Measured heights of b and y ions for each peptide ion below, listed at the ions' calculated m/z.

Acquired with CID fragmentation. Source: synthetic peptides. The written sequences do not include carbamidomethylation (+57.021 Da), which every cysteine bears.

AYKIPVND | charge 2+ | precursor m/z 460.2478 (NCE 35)
848.451 : 2 [y7]
786.451 : 12 [b7]
685.388 : 100 [y6]
672.408 : 56 [b6]
573.340 : 3 [b5]
557.293 : 34 [y5]
476.287 : 78 [b4]
444.209 : 100 [y4]
424.729 : 8 [y7++]
393.729 : 61 [b7++]
363.203 : 21 [b3]
347.156 : 16 [y3]
343.198 : 4 [y6++]
248.088 : 26 [y2]
235.108 : 27 [b2]

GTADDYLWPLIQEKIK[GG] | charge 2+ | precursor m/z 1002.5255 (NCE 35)
1743.895 : 7 [b15]
1630.811 : 1 [b14]
1544.884 : 3 [y11]
1502.716 : 2 [b13]
1381.820 : 8 [y10]
1373.674 : 2 [b12]
1268.736 : 36 [y9]
1245.615 : 9 [b11]
1132.531 : 2 [b10]
1082.657 : 100 [y8]
985.604 : 7 [y7]
974.015 : 1 [y15++]
923.491 : 11 [y14++]
922.394 : 18 [b8]
887.972 : 2 [y13++]
872.520 : 10 [y6]
830.459 : 3 [y12++]
772.945 : 3 [y11++]
759.436 : 16 [y5]
736.315 : 9 [b7]
691.414 : 2 [y10++]
634.872 : 3 [y9++]
631.377 : 6 [y4]
623.231 : 3 [b6]
502.335 : 6 [y3]
460.167 : 2 [b5]
374.240 : 3 [y2]

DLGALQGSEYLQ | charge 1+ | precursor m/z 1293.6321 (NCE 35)
1178.605 : 8 [y11]
1147.563 : 100 [b11]
1065.521 : 10 [y10]
1034.479 : 55 [b10]
1008.500 : 2 [y9]
937.463 : 10 [y8]
871.416 : 16 [b9]
824.378 : 12 [y7]
742.373 : 4 [b8]
696.320 : 7 [y6]
655.341 : 3 [b7]
598.320 : 4 [b6]
470.261 : 2 [b5]

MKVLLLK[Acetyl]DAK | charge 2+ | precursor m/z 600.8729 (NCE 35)
1069.698 : 3 [y9]
1054.633 : 10 [b9]
983.596 : 47 [b8]
941.603 : 100 [y8]
868.569 : 15 [b7]
842.535 : 66 [y7]
729.451 : 38 [y6]
698.463 : 17 [b6]
616.366 : 32 [y5]
585.379 : 22 [b5]
535.353 : 13 [y9++]
503.282 : 21 [y4]
492.302 : 1 [b8++]
472.295 : 18 [b4]
359.211 : 23 [b3]
333.177 : 8 [y3]
260.143 : 22 [b2]
218.150 : 14 [y2]

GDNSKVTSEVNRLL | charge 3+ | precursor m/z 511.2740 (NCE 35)
1017.485 : 1 [b10]
918.416 : 30 [b9]
830.473 : 8 [y7]
789.374 : 8 [b8]
743.441 : 12 [y6]
702.342 : 24 [b7]
700.860 : 100 [b13++]
680.383 : 48 [y12++]
644.318 : 31 [b12++]
623.362 : 16 [y11++]
614.398 : 74 [y5]
601.294 : 10 [b6]
579.846 : 15 [y10++]
566.267 : 8 [b11++]
515.330 : 91 [y4]
502.226 : 12 [b5]
466.264 : 13 [y8++]
459.712 : 50 [b9++]
415.740 : 24 [y7++]
401.287 : 12 [y3]
395.190 : 6 [b8++]
374.131 : 6 [b4]
372.224 : 7 [y6++]
351.674 : 7 [b7++]
307.703 : 29 [y5++]
287.099 : 2 [b3]
258.169 : 2 [y4++]
245.186 : 6 [y2]
201.147 : 2 [y3++]
173.056 : 6 [b2]

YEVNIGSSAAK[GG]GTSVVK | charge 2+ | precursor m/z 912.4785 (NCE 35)
1677.844 : 3 [b16]
1578.776 : 3 [b15]
1531.844 : 2 [y15]
1479.707 : 1 [b14]
1432.775 : 6 [y14]
1392.675 : 3 [b13]
1318.733 : 14 [y13]
1291.628 : 2 [b12]
1234.606 : 15 [b11]
1205.648 : 100 [y12]
1148.627 : 19 [y11]
1061.595 : 18 [y10]
992.468 : 4 [b10]
974.563 : 17 [y9]
921.431 : 1 [b9]
903.526 : 28 [y8]
850.394 : 3 [b8]
839.426 : 2 [b16++]
832.489 : 21 [y7]
830.947 : 4 [y16++]
789.892 : 2 [b15++]
766.426 : 33 [y15++]
763.362 : 3 [b7]
740.357 : 1 [b14++]
716.891 : 53 [y14++]
676.330 : 3 [b6]
659.870 : 6 [y13++]
619.309 : 14 [b5]
617.807 : 2 [b11++]
603.328 : 10 [y12++]
590.351 : 30 [y6]
533.329 : 4 [y5]
531.301 : 1 [y10++]
506.225 : 9 [b4]
487.785 : 3 [y9++]
432.282 : 6 [y4]
392.182 : 7 [b3]
345.250 : 3 [y3]
293.113 : 7 [b2]

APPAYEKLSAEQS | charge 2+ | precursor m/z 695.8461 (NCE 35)
1222.595 : 93 [y11]
1157.584 : 30 [b11]
1125.542 : 11 [y10]
1054.505 : 24 [y9]
1028.541 : 19 [b10]
957.504 : 39 [b9]
891.442 : 28 [y8]
870.472 : 22 [b8]
762.399 : 14 [y7]
757.388 : 9 [b7]
660.328 : 84 [y12++]
643.325 : 100 [b12++]
634.304 : 22 [y6]
629.293 : 29 [b6]
611.801 : 55 [y11++]
579.295 : 6 [b11++]
563.275 : 2 [y10++]
521.220 : 11 [y5]
500.250 : 26 [b5]
479.256 : 1 [b9++]
435.740 : 1 [b8++]
434.188 : 13 [y4]
379.198 : 2 [b7++]
363.151 : 6 [y3]
337.187 : 13 [b4]
266.150 : 8 [b3]
234.108 : 10 [y2]

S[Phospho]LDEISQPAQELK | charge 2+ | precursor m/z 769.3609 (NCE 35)
1391.609 : 3 [b12]
1278.525 : 2 [b11]
1257.632 : 2 [y11]
1149.482 : 3 [b10]
1142.605 : 5 [y10]
1021.424 : 1 [b9]
1013.563 : 15 [y9]
900.479 : 71 [y8]
853.334 : 12 [b7]
813.446 : 14 [y7]
725.275 : 7 [b6]
685.388 : 100 [y6]
638.243 : 29 [b5]
629.320 : 3 [y11++]
588.335 : 1 [y5]
571.806 : 2 [y10++]
525.159 : 14 [b4]
517.298 : 4 [y4]
507.285 : 22 [y9++]
396.117 : 3 [b3]
389.239 : 5 [y3]
281.090 : 2 [b2]
260.197 : 2 [y2]

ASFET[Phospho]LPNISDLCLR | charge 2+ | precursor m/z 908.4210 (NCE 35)
1641.723 : 2 [b14]
1381.655 : 1 [y11]
1368.608 : 1 [b12]
1255.524 : 2 [b11]
1200.641 : 5 [y10]
1087.556 : 100 [y9]
1053.465 : 10 [b9]
990.504 : 1 [y8]
876.461 : 9 [y7]
872.902 : 6 [y14++]
829.386 : 5 [y13++]
826.338 : 1 [b7]
763.377 : 31 [y6]
755.852 : 4 [y12++]
729.286 : 2 [b6]
676.345 : 7 [y5]
616.201 : 1 [b5]
561.318 : 9 [y4]
448.234 : 6 [y3]
435.187 : 3 [b4]
288.203 : 1 [y2]

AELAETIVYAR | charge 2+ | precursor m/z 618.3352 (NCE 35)
1061.551 : 8 [b10]
1035.583 : 43 [y9]
990.514 : 18 [b9]
922.499 : 53 [y8]
851.462 : 68 [y7]
827.451 : 41 [b8]
728.383 : 45 [b7]
722.420 : 66 [y6]
582.817 : 3 [y10++]
518.295 : 35 [y9++]
514.251 : 28 [b5]
508.288 : 100 [y4]
409.219 : 82 [y3]
385.208 : 21 [b4]
314.171 : 25 [b3]
246.156 : 16 [y2]
201.087 : 13 [b2]